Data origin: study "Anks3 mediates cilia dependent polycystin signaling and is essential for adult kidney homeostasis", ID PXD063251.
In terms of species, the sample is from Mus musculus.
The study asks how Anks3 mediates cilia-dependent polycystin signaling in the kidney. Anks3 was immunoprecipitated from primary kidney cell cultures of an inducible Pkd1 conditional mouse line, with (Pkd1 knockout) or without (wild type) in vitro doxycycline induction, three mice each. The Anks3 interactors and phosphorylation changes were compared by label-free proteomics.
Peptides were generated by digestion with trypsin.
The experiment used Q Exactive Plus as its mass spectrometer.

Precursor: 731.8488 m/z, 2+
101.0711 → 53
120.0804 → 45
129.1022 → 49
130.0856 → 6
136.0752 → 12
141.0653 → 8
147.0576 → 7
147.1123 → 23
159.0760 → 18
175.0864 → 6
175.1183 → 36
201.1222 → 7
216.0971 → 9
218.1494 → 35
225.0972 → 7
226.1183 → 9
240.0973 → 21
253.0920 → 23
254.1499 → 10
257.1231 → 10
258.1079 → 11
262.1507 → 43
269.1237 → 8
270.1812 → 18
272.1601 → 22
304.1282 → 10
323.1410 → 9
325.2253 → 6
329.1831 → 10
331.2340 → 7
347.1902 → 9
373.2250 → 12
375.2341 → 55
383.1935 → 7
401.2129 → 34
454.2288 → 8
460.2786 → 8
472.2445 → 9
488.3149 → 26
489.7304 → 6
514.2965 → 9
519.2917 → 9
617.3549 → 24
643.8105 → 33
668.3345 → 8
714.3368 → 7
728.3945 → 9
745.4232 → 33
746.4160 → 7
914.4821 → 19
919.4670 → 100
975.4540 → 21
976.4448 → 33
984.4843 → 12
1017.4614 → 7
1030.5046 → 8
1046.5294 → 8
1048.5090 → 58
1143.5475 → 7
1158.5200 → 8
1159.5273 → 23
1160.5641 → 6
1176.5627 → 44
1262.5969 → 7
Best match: ASQQEC[Propionamide]QEILSR (probable)
Modifications: propionamide on C6 | Elemental formula: C58H99N19O23S | Mass error: -3.5 ppm | Intensity explained: 53% | Cleavages seen: 10 of 11 | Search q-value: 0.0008 | Protein's organism: Mus musculus | Order taken from the database: A1-S2
Annotated peaks:
175.1183	y1
262.1507	y2
375.2341	y3
488.3149	y4
617.3549	y5
745.4232	y6
919.4670	y7
1048.5090	y8
1176.5627	y9
159.0760	b2
728.3945	y6-NH3
1030.5046	y8-H2O
1159.5273	y9-NH3
643.8105	y10-H2O++
141.0653	b2-H2O
269.1237	b3-H2O
201.1222	LS internal
216.0971	SQ internal
240.0973	QE-H2O internal
257.1231	QQ internal
258.1079	QE internal
101.0711	Imm-Q